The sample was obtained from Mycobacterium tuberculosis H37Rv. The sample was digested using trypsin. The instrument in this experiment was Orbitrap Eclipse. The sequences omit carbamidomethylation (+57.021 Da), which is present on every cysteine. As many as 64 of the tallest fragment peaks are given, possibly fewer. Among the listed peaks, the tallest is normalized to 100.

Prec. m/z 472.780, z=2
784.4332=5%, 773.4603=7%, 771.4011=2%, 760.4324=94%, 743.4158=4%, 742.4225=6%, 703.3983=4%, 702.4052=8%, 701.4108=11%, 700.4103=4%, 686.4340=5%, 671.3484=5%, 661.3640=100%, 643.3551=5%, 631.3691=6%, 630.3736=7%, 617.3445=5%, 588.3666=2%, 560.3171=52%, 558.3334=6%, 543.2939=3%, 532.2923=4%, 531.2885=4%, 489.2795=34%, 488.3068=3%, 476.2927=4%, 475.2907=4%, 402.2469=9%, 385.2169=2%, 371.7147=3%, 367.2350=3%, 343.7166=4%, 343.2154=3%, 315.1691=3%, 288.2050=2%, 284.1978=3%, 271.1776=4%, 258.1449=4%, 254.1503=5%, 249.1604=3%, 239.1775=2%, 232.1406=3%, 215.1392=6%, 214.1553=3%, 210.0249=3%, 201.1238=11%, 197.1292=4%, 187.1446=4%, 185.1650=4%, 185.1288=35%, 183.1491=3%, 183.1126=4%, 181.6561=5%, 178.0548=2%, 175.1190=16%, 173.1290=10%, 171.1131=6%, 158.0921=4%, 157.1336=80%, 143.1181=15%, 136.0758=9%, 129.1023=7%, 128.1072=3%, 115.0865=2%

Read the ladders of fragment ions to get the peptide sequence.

Precursor (2+) at m/z 472.780: neutral mass 943.545 Da.

For the y series, read from the C-terminus and start from water plus a proton (19.018):
y1 175.1190: +156.1012 = R
y2 288.2050: +113.0860 = L/I
y ion 402.2469: +114.0419 = possibly N, or G + G
y ion 489.2795: +87.0326 = S
y ion 560.3171: +71.0376 = A
y ion 661.3640: +101.0469 = T
y ion 760.4324: +99.0684 = V
From the end of the y ladder to the whole peptide (MH+): 184.12 = a gap consistent with A + L/I

b ladder, read from the N-terminal end, beginning with a proton (1.007):
b2 185.1288: +184.1215 = a gap consistent with A + L/I
b3 284.1978: +99.0690 = V

These singly charged ions give only part of the sequence: [184.1215 Da]VTAS[114.0419 Da]LR. Any L could be I.

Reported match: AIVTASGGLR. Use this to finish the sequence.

184.1215 Da is AI, whose residues add up to 184.121.
114.0419 Da is GG, whose residues add up to 114.043.
The whole peptide comes to 943.545 Da, against 943.545 measured.

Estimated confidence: secure
Peaks accounted for:
143.1181  internal-GL-CO
157.1336  a2+
158.0921  y1-NH3+
171.1131  internal-GL
173.1290  internal-VT-CO
175.1190  y1+
183.1126  internal-VT-H2O
185.1288  b2+
201.1238  internal-VT
271.1776  y2-NH3+
284.1978  b3+
288.2050  y2+
315.1691  internal-SGGL
367.2350  b4-H2O+
371.7147  y8-H2O++
385.2169  y4-NH3+
402.2469  y4+
489.2795  y5+
543.2939  y6-NH3+
560.3171  y6+
643.3551  y7-H2O+
661.3640  y7+
742.4225  y8-H2O+
760.4324  y8+